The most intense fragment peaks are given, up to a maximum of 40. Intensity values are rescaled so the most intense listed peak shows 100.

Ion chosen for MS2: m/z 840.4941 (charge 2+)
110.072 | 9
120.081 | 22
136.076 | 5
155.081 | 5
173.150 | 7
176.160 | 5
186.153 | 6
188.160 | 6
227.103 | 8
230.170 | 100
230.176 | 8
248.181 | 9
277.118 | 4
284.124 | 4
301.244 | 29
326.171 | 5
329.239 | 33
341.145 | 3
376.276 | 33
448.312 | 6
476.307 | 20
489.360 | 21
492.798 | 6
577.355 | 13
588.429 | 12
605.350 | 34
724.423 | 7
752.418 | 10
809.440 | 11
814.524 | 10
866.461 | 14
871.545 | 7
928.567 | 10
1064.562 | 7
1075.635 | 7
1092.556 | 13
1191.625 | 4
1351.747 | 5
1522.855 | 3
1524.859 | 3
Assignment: (+229.16)-VFEFGGPEVLK(+229.16) (0.99)
Modified residues: a TMT 6/10/11-plex tag on the N-terminus and a TMT 6/10/11-plex tag on K11; Monoisotopic mass: 1678.9700 Da; Bond coverage: 9 of 10; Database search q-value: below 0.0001; Protein match: Quinone oxidoreductase (CRYZ, Q08257); Residues: 13-23; Organism: Homo sapiens; Observed mass: 1678.974 Da
Labelled peaks:
110.072 | 9 "none"
120.081 | 22 "imm(F)"
136.076 | 5 "none"
155.081 | 5 "internal GP"
173.150 | 7 "none"
176.160 | 5 "none"
186.153 | 6 "none"
188.160 | 6 "none"
227.103 | 8 "internal PE"
230.170 | 100 "intact tag"
230.176 | 8 "none"
248.181 | 9 "none"
277.118 | 4 "internal FE"
284.124 | 4 "internal GPE"
301.244 | 29 "a1"
326.171 | 5 "internal PEV"
329.239 | 33 "b1"
341.145 | 3 "internal GGPE"
376.276 | 33 "y1"
448.312 | 6 "a2"
476.307 | 20 "b2"
489.360 | 21 "y2"
492.798 | 6 "none"
577.355 | 13 "a3"
588.429 | 12 "y3"
605.350 | 34 "b3"
724.423 | 7 "a4"
752.418 | 10 "b4"
809.440 | 11 "b5"
814.524 | 10 "y5"
866.461 | 14 "b6"
871.545 | 7 "y6"
928.567 | 10 "y7"
1064.562 | 7 "a8"
1075.635 | 7 "y8"
1092.556 | 13 "b8"
1191.625 | 4 "b9"
1351.747 | 5 "y10"
1522.855 | 3 "none"
1524.859 | 3 "none"

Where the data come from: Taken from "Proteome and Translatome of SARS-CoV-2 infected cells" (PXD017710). Biological source: Homo sapiens. Conditions of this sample: run type: fraction series; material: cells; fraction: 6. Proteins were proteolysed with trypsin. Spectra from Q Exactive HF, fragmentation method HCD.